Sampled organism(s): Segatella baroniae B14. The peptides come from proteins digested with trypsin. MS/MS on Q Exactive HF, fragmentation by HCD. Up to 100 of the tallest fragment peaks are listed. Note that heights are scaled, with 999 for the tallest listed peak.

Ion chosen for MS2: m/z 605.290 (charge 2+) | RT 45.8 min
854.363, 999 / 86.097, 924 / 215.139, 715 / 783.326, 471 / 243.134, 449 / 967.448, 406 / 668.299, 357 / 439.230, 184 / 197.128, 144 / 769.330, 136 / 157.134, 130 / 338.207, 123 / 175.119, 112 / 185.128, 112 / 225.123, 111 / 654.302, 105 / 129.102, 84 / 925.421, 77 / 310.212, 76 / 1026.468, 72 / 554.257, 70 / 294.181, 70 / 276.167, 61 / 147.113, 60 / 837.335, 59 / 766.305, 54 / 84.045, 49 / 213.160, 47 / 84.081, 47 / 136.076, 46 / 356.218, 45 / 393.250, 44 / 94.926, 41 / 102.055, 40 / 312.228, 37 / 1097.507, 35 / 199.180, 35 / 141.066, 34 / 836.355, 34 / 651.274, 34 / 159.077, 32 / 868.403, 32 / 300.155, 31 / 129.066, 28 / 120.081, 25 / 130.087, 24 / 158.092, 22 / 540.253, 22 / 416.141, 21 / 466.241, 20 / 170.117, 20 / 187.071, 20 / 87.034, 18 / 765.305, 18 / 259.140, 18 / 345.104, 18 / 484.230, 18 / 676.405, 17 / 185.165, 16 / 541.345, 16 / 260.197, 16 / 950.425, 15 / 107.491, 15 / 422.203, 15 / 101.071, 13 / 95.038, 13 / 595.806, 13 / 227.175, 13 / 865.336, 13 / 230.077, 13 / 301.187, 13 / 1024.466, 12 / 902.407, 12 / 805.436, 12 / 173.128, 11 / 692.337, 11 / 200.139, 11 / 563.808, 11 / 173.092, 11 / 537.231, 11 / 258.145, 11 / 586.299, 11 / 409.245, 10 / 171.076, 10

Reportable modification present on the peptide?
The answer is no.

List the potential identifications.
1. ELIADNDYTR (0.99)

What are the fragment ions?
175.119 [y1+], 276.167 [y2+], 439.230 [y3+], 554.257 [y4+], 668.299 [y5+], 783.326 [y6+], 854.363 [y7+], 967.448 [y8+], 484.230 [y8++], 243.134 [b2+], 356.218 [b3+], 158.092 [y1-NH3+], 259.140 [y2-NH3+], 422.203 [y3-NH3+], 537.231 [y4-NH3+], 651.274 [y5-NH3+], 766.305 [y6-NH3+], 836.355 [y7-H2O+], 837.335 [y7-NH3+], 950.425 [y8-NH3+], 225.123 [b2-H2O+], 338.207 [b3-H2O+], 409.245 [b4-H2O+], 102.055 [a1+], 215.139 [a2+], 157.134 [int. IA-CO], 159.077 [int. AD-CO], 185.128 [int. IA], 187.071 [int. AD], 199.180 [int. LI-CO], 227.175 [int. LI], 230.077 [int. DN], 300.155 [int. IAD], 345.104 [int. DND], 416.141 [int. ADND], 84.045 [Imm-E-H2O], 86.097 [Imm-L/I], 136.076 [Imm-Y]